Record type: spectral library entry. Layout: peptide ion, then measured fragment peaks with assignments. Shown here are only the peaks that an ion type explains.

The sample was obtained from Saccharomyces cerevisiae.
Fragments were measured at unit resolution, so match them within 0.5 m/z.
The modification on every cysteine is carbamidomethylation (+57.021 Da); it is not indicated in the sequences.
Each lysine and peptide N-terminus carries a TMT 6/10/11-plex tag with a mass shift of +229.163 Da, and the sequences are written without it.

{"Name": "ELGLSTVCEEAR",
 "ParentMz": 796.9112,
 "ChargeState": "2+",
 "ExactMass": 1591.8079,
 "peak_mz": [246.1, 331.1, 359.1, 375.1, 444.2, 472.2, 504.3, 529.2, 614.4, 642.3, 647.2, 664.2, 711.3, 729.4, 763.3, 788.0, 830.5, 864.5, 911.5, 929.5, 951.5, 1064.5, 1089.6, 1121.6, 1218.6, 1234.6, 1319.7, 1347.6, 1348.4, 1418.6],
 "intensity": [30, 25, 81, 26, 16, 40, 9, 44, 20, 60, 11, 22, 9, 36, 21, 81, 26, 40, 33, 43, 73, 22, 20, 98, 41, 100, 6, 93, 7, 20],
 "assignment": ["y2", "a1", "b1", "y3", "a2", "b2", "y4", "b3", "a4", "b4", "y5-NH3", "y5", "b5-H2O", "b5", "y6", "precursor-H2O 2+", "b6", "y7", "b7-H2O", "b7", "y8", "y9", "b8", "y10", "b9", "y11", "a10", "b10", "b10 isotope", "b11"]}
Estimated confidence: 0.99

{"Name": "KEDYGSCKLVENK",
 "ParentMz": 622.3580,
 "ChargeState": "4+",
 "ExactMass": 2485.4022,
 "peak_mz": [358.8, 376.2, 416.3, 490.3, 590.3, 595.2, 601.4, 666.5, 675.1, 747.1, 828.7, 886.1],
 "intensity": [9, 7, 100, 18, 40, 8, 11, 25, 7, 15, 90, 10],
 "assignment": ["b2 2+", "y1", "b3 2+ or y5 2+", "y2", "b9 3+", "y6 2+", "y3-H2O", "b11 3+ or y7-NH3 2+", "y7 2+", "y9 2+", "y10 2+ or b8 2+", "y11 2+"]}
Estimated confidence: 0.99